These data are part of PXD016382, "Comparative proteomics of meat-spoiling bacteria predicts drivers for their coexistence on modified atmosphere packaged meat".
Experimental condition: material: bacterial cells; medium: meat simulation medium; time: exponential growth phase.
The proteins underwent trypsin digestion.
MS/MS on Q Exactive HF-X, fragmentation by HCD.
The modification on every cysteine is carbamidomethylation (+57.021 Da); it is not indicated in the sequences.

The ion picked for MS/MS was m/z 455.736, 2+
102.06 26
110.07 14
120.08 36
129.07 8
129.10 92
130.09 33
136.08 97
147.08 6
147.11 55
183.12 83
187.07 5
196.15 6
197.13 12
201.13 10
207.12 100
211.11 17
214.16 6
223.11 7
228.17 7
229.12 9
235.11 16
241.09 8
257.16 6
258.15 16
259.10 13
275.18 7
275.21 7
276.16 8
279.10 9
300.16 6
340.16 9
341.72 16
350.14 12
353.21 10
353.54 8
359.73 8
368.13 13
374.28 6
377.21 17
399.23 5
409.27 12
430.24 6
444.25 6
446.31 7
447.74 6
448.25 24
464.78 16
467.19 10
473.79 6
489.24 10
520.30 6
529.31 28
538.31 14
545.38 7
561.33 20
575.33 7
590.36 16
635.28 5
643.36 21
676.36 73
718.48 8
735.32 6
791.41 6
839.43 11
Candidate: AYDIATEK (prob. 0.99)
Chemical formula: C40H63N9O15 | Calculated mass: 909.4444 Da | Intensity explained: 54% | Bond coverage: 7 of 7 | Species: Carnobacterium maltaromaticum
Marked peaks: 102.06 -> imm(E) | 129.10 -> y1-H2O | 130.09 -> y1-NH3 | 136.08 -> imm(Y) | 147.11 -> y1 | 201.13 -> int(DI-CO) | 207.12 -> a2 | 229.12 -> int(DI) | 235.11 -> b2 | 258.15 -> y2-H2O | 276.16 -> y2 | 279.10 -> int(YD) | 300.16 -> int(DIA) | 377.21 -> y3 | 430.24 -> y4-H2O | 448.25 -> y4 | 561.33 -> y5 | 676.36 -> y6 | 839.43 -> y7